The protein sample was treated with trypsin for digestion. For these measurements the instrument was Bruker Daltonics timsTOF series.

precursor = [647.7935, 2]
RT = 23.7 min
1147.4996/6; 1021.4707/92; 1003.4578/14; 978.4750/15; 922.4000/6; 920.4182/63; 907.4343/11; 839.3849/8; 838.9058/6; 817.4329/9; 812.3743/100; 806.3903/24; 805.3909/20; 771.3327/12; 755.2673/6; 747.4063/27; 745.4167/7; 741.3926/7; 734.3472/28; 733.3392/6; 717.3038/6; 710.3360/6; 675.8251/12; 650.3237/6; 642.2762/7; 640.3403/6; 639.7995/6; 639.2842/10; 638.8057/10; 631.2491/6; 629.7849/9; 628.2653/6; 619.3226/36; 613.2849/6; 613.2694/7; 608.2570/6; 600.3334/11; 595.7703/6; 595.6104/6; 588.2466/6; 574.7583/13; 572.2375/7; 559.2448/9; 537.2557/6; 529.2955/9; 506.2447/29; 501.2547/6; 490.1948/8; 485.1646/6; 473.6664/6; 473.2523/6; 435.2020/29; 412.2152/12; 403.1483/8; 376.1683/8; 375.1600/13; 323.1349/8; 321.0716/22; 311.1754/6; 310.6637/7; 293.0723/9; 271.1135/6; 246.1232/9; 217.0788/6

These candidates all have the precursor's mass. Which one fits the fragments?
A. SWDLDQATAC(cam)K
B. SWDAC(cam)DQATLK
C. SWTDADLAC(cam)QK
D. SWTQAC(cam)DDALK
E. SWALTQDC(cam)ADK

The answer is SWTDADLAC(cam)QK, option C. b and y ions matched: 1 for A, 1 for B, 9 for C, 3 for D and 1 for E.

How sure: 99%
Annotation: 1021.47 y9; 920.42 y8; 619.32 y5; 506.24 y4; 435.20 y3; 734.35 y6; 805.39 y7; 1003.46 y9-H2O; 375.16 b3; 771.33 b7-H2O; 639.28 prec-NH3^2; 246.12 a2; 403.15 internal-TDAD; 490.19 b4; 595.77 y10-NH3^2